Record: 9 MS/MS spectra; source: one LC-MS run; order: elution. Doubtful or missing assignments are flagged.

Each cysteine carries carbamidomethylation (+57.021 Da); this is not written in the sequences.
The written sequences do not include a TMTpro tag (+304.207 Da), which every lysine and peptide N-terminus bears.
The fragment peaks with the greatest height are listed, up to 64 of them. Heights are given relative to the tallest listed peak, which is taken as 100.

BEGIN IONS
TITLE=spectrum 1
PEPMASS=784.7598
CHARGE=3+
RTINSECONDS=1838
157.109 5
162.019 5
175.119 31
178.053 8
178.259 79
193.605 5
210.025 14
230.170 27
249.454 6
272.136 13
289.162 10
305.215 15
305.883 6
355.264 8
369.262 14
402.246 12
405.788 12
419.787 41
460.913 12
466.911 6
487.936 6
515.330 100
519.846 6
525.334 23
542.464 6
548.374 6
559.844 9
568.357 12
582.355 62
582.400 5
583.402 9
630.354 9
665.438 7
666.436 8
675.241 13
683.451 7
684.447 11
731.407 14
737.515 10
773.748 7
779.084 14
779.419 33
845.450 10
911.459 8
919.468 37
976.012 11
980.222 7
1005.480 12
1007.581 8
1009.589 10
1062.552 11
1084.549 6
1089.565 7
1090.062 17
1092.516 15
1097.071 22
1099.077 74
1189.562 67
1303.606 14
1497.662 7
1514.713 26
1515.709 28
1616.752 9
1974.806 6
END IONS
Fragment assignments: y1-H2O 157.109, y1 175.119, y2-NH3 272.136, y2 289.162, intact tag 305.215, b1^2+ 369.262, y3 402.246, b2^2+ 419.787, y4 515.330, b4^2+ 525.334, b5^2+ 582.355, y5 630.354, int. PSCNTD 675.241, y6 731.407, b1 737.515, precursor-NH3^3+ 779.084, precursor-NH3^3+ iso1 779.419, y7 845.450, b11^2+ 919.468, b12^2+ 976.012, y8 1005.480, b14^2+ 1089.565, b14^2+ iso1 1090.062, y9 1092.516, y10 1189.562, y11 1303.606, y13-NH3 1497.662, y13 1514.713, y13 iso1 1515.709
Interpretation: KTPNNPSCNTDLINR
Confidence in the match: confident
Formula: C86[13C]14H168N26[15N]4O32S | Monoisotopic mass: 2351.2513 Da | Stretches of unproven order: P3-N4

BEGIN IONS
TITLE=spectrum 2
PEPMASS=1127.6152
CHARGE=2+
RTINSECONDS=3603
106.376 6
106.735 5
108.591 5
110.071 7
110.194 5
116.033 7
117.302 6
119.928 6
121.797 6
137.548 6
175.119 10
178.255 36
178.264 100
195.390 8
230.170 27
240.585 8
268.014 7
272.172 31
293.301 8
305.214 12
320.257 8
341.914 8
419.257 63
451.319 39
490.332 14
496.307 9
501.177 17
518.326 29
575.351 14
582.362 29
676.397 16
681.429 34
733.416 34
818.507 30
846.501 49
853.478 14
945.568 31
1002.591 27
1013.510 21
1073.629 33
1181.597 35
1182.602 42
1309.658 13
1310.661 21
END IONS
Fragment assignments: intact tag 305.214, b1 419.257, y1 451.319, a2 490.332, int. PACGD 501.177, b2 518.326, b3 575.351, y2 582.362, b4 676.397, y3 681.429, b5 733.416, a6 818.507, b6 846.501, y5 853.478, b7 945.568, b8 1002.591, y6 1013.510, b9 1073.629, y8 1181.597, y8 iso1 1182.602, y10 1309.658
Interpretation: NVGTGLVGAPACGDVMK
Confidence in the match: confident
Formula: C84[13C]14H166N22[15N]4O29S2 | Monoisotopic mass: 2253.2107 Da | Stretches of unproven order: P10-A11, G13-D14

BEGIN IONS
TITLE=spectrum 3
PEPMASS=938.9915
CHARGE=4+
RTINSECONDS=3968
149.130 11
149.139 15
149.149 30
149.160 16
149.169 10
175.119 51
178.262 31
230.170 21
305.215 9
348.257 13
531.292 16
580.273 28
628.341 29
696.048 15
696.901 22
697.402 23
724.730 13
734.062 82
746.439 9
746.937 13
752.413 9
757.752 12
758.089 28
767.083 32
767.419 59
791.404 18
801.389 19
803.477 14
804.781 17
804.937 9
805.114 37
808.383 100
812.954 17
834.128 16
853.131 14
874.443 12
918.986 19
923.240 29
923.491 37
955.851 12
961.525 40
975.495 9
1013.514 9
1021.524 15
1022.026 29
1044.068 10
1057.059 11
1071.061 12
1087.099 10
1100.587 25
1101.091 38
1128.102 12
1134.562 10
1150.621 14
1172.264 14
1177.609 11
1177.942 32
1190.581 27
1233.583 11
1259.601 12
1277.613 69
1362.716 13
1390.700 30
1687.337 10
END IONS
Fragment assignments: y1 175.119, intact tag 305.215, y5 531.292, b2 580.273, y6 628.341, b12^3+ 696.048, b13^3+ 734.062, b7-H2O^2+ 746.439, b7-H2O^2+ iso1 746.937, b14^3+ 767.083, b14^3+ iso1 767.419, y7 791.404, b15^3+ 804.781, b15^3+ iso1 805.114, b4 808.383, b8^2+ 812.954, y8-CH4SO 874.443, y9-CH4SO 975.495, b13^2+ 1100.587, b13^2+ iso1 1101.091, y12-CH4SO 1190.581, y13-CH4SO 1277.613, y14-CH4SO 1390.700
Interpretation: CDIDIRKDLYANNVLSGGTTM(+15.99)YPGIADR
Confidence in the match: probable
Formula: C149[13C]14H264N40[15N]4O52S2 | Monoisotopic mass: 3751.9159 Da | Stretches of unproven order: C1-D2, I3-D4, I5-D8, L9-N12, S16-M21, G24-D27

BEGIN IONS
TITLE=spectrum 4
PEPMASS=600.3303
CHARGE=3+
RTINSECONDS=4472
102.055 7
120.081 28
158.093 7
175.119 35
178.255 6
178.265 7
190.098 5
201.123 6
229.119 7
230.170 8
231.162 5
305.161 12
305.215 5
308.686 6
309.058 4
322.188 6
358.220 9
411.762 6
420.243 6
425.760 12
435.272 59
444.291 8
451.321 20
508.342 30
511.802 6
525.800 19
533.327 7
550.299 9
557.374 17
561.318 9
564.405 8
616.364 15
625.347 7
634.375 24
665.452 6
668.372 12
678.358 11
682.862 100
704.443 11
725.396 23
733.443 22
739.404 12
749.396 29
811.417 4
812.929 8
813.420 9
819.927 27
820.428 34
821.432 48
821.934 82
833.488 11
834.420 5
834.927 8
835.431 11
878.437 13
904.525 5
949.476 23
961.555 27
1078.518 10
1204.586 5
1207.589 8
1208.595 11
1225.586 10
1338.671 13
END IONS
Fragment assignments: E immonium 102.055, F immonium 120.081, y1-NH3 158.093, y1 175.119, int. DL-CO 201.123, int. DL 229.119, b1^2+ 231.162, y2-NH3 305.161, intact tag 305.215, y2 322.188, b4^2+ 425.760, y3 435.272, b6^2+ 525.800, y4 550.299, b2-NH3 557.374, b7^2+ 561.318, b8^2+ 625.347, y5 678.358, b9^2+ 682.862, b3-NH3 704.443, b10^2+ 739.404, y6 749.396, b4-NH3 833.488, y7 878.437, b5-NH3 904.525, y8 949.476, y9 1078.518, y10 1225.586, y11 1338.671
Interpretation: RLFEAEAQDLFR
Confidence in the match: confident
Formula: C75[13C]7H128N20[15N]2O23 | Monoisotopic mass: 1797.9698 Da | Stretches of unproven order: none
Likely also present: DITVLDLGCGK (3+, m/z 600.34): y1 451.321, y2 508.342, b2 533.327, b3 634.375, y3 668.372, y4 725.396, b4 733.443, b6 961.555

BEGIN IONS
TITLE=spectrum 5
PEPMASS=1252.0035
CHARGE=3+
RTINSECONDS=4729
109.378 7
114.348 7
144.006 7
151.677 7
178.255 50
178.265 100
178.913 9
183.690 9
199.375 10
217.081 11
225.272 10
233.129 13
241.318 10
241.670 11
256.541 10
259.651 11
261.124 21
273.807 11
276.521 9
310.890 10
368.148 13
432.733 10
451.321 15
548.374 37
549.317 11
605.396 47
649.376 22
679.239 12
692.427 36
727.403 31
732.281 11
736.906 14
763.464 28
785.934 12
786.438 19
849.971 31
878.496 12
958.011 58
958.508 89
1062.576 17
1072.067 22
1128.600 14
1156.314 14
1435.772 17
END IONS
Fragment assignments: y1 451.321, y2 548.374, b4^2+ 549.317, y3 605.396, b6^2+ 649.376, y4 692.427, b8-H2O^2+ 727.403, y5 763.464, b10^2+ 849.971, y6 878.496, b12^2+ 958.011, b12^2+ iso1 958.508, b14-H2O^2+ 1062.576, y11-CH4SO 1435.772
Interpretation: AKCELSSSVQTDINLPYLTM(+15.99)DASGPK
Confidence in the match: probable
Formula: C144[13C]21H272N34[15N]6O53S2 | Monoisotopic mass: 3752.9786 Da | Stretches of unproven order: A1-E4, L5-S6, S7-Q10, T11-D12, I13-M20

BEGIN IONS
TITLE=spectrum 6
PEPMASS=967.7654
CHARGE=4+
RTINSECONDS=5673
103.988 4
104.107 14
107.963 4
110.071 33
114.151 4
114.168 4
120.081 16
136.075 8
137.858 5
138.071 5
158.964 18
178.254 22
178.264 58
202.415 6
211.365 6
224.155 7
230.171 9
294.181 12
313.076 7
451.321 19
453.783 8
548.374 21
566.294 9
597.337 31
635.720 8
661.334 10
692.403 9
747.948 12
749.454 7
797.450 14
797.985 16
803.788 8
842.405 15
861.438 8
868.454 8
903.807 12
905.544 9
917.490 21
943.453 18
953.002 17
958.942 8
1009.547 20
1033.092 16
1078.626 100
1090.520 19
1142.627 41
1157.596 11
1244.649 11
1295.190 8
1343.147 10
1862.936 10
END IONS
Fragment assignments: H immonium 110.071, F immonium 120.081, b2 566.294, y5-CH4SO 597.337, y5 661.334, y7-CH4SO 797.450, b4 842.405, b10^2+ 917.490, b5 943.453, b11^2+ 953.002, b12^2+ 1009.547, y10-CH4SO 1078.626, b6 1090.520, y10 1142.627, b16^2+ 1244.649, b17^2+ 1295.190
Interpretation: TCFETFPDKVAIQLNDTHPALSIPELM(+15.99)R
Confidence in the match: probable
Formula: C160[13C]14H277N39[15N]4O51S2 | Monoisotopic mass: 3867.0196 Da | Stretches of unproven order: T1-C2, F3-E4, P7-V10, Q13-D16, P19-I23, P24-R28

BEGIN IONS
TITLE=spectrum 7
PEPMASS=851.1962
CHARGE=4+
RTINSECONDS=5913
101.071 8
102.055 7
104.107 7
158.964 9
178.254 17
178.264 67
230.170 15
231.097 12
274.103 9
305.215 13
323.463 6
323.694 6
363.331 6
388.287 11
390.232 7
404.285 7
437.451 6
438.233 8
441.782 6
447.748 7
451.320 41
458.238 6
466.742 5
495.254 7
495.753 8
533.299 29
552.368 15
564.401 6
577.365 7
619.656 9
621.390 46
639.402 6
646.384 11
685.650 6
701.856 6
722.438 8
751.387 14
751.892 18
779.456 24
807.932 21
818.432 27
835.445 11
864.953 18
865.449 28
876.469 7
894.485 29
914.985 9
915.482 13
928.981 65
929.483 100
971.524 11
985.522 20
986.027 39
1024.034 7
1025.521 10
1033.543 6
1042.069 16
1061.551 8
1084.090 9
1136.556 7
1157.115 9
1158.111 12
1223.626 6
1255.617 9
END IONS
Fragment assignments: Q immonium 101.071, E immonium 102.055, intact tag 305.215, y1 451.320, b3 533.299, y2 552.368, y3-H2O 621.390, y3 639.402, b4 646.384, b13^2+ 701.856, b14^2+ 751.387, b14^2+ iso1 751.892, b15^2+ 807.932, b6 818.432, b16^2+ 864.953, b16^2+ iso1 865.449, b17^2+ 928.981, b17^2+ iso1 929.483, b18^2+ 985.522, b18^2+ iso1 986.027, y7-CH4SO 1025.521, b19-NH3^2+ 1033.543, b19^2+ 1042.069, b21^2+ 1157.115, y9-CH4SO 1255.617
Interpretation: GGNIGDGGGAADRVINQILTEM(+15.99)DGMSTK
Confidence in the match: possible
Could also be: GGNIGDGGGAADRVINQILTEMDGM(+15.99)STK, unlikely

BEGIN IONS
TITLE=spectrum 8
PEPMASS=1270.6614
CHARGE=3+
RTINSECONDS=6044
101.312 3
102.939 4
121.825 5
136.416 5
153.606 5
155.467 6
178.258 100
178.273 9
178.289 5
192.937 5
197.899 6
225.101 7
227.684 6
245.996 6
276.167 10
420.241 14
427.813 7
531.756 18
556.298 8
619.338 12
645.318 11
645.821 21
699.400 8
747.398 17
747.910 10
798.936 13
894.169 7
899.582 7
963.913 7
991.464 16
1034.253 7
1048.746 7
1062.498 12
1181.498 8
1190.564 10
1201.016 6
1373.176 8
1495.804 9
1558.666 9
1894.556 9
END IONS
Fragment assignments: y2 276.167, b1 420.241, b3 619.338, b4 747.398, y11^2+ 747.910, b6 991.464, b7 1062.498, b8 1190.564
Interpretation: DQAQEDAQVAAEILEIADTPSGDKTSLETR
Confidence in the match: probable
Formula: C148[13C]14H267N39[15N]4O61 | Monoisotopic mass: 3808.9464 Da | Stretches of unproven order: Q2-A3, E5-D6, V9-T19, P20-E28, T29-R30

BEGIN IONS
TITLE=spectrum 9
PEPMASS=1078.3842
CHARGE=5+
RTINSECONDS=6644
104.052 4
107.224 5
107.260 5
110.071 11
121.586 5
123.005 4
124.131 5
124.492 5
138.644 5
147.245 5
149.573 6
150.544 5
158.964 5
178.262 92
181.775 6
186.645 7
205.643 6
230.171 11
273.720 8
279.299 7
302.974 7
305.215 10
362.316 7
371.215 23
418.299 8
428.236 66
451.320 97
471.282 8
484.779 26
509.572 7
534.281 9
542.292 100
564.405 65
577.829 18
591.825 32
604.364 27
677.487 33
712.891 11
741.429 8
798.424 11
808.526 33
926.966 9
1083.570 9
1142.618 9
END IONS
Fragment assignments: M immonium 104.052, H immonium 110.071, intact tag 305.215, b4^2+ 371.215, b1 418.299, b5^2+ 428.236, y1 451.320, b6^2+ 484.779, b7^2+ 542.292, y2 564.405, b8^2+ 591.825, b3 604.364, y3 677.487, b10^2+ 712.891, b4 741.429, b12^2+ 798.424, y4 808.526, b14^2+ 926.966, b7 1083.570
Interpretation: LGEHNIDVLEGNEQFINAAKIITHPNFNGNTLDNDIMLIK
Confidence in the match: probable
Formula: C221[13C]21H387N57[15N]6O72S | Monoisotopic mass: 5386.8805 Da | Stretches of unproven order: G2-E3, L9-E10, G11-N12, E13-Q14, F15-I36

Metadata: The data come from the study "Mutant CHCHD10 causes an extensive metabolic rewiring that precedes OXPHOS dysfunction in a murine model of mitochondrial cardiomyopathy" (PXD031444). Organism of origin: Mus musculus. Sample conditions: material: heart. Digest: trypsin. Mass spectrometer Orbitrap Fusion Lumos, fragmentation HCD.